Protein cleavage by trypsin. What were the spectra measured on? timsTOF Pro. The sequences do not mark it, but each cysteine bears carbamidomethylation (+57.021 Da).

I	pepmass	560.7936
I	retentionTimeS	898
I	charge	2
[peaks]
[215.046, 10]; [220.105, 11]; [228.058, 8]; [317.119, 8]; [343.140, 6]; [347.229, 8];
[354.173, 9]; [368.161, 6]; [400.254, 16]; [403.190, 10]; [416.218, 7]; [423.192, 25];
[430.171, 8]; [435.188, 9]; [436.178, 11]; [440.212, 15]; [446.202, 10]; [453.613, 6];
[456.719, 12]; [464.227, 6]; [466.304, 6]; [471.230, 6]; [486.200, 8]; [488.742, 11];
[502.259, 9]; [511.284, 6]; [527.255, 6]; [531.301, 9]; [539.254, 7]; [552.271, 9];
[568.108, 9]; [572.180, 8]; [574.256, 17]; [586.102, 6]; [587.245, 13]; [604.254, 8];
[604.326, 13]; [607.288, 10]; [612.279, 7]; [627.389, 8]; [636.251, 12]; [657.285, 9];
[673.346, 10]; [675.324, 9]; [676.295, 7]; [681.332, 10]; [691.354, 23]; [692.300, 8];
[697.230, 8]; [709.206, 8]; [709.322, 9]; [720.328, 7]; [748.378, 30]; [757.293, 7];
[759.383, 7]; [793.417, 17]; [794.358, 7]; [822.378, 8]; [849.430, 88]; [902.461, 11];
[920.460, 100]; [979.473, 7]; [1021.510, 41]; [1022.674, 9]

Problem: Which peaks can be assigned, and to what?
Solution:
347.229	y3
604.326	y6
691.354	y7
748.378	y8
849.430	y9
920.460	y10
1021.510	y11
400.254	y4-H2O
673.346	y7-H2O
902.461	y10-H2O
502.259	y11-H2O++

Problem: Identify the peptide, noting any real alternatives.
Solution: VTATGSGEATVK
P(correct): 99%
Also possible: none close

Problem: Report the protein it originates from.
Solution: Complement C3-like (LOC116042833, A0A8C9WYS2, Sander lucioperca), residues 1324 to 1335.

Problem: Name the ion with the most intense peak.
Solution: m/z 920.460: y10, the last 10 residues (ATGSGEATVK), charge 1+.